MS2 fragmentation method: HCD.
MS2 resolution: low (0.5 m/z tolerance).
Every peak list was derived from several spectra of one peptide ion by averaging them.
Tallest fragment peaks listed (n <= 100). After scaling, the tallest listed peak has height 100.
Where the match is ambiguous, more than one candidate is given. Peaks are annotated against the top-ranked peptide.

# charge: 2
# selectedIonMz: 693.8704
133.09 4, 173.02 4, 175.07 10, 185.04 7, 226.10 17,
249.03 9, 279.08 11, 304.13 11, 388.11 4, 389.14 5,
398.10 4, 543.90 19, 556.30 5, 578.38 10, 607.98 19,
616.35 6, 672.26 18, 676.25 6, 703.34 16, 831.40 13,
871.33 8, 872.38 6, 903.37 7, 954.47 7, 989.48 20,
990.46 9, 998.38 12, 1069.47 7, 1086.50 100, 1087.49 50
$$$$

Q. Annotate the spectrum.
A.
m/z 175.07: y_1
m/z 616.35: y_5
m/z 703.34: y_6
m/z 831.40: y_7
m/z 989.48: y_9
m/z 1086.50: y_10
m/z 543.90: y_10^2
m/z 607.98: y_11^2
m/z 173.02: b_2
m/z 398.10: b_4
m/z 556.30: b_6
m/z 279.08: b_6^2
m/z 1069.47: y_10-NH3
m/z 990.46: y_9 M+1
m/z 1087.49: y_10 M+1

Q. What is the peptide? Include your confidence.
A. GDKPSAQSLLQSR
Posterior probability: 0.99
Other possibilities: -

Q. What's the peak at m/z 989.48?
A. That peak, m/z 989.48, is y_9: the last 9 residues (SAQSLLQSR), charge 1+.

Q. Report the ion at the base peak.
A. m/z 1086.50 is identified as y_10, representing the last 10 residues (PSAQSLLQSR), charge 1+.